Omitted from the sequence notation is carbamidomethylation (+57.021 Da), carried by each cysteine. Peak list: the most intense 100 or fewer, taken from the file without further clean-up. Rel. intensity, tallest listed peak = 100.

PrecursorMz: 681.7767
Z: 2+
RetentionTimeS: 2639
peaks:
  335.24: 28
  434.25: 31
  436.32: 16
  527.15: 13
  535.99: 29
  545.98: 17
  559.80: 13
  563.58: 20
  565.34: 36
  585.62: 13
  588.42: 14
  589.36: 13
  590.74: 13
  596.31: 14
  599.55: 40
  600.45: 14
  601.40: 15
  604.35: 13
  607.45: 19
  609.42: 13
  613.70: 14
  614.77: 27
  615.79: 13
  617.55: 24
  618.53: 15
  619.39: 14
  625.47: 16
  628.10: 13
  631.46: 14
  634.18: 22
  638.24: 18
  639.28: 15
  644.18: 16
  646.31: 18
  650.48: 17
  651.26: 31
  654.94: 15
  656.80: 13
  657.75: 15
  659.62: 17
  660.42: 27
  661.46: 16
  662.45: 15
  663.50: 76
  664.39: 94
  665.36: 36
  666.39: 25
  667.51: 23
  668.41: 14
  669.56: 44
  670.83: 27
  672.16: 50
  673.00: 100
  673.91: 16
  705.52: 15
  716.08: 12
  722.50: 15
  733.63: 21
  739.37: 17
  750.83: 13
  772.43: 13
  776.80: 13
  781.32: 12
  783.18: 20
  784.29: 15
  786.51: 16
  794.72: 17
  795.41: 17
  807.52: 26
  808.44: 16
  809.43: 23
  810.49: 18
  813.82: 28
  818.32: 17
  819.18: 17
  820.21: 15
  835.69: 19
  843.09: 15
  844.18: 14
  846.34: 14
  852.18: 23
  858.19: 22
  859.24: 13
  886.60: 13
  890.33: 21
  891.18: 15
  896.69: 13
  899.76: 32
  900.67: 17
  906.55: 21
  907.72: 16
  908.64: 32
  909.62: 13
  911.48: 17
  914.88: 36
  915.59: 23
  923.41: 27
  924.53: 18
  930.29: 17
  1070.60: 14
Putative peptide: EYFNEDMVCR (confidence 0.99)
PTMs: only the fixed ones
Formula: C57H83N15O20S2
Calculated mass: 1361.5380 Da
Error: +0.6 ppm
Precursor neutral mass: 1361.539 Da
Identified fragments: [(335.24, "y2"), (434.25, "y3"), (565.34, "y4"), (809.43, "y6"), (923.41, "y7"), (1070.60, "y8"), (781.32, "b6-NH3"), (673.00, "p-H2O^2"), (924.53, "y7 isotope")]

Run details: The sample analysed here came from Rattus norvegicus. Sample details: material: neonatal rat cardiomyocytes, membrane protein fraction. Proteins were digested with trypsin. Instrument of acquisition: Orbitrap Fusion Lumos. Expect fragment mass errors of up to 0.5 m/z.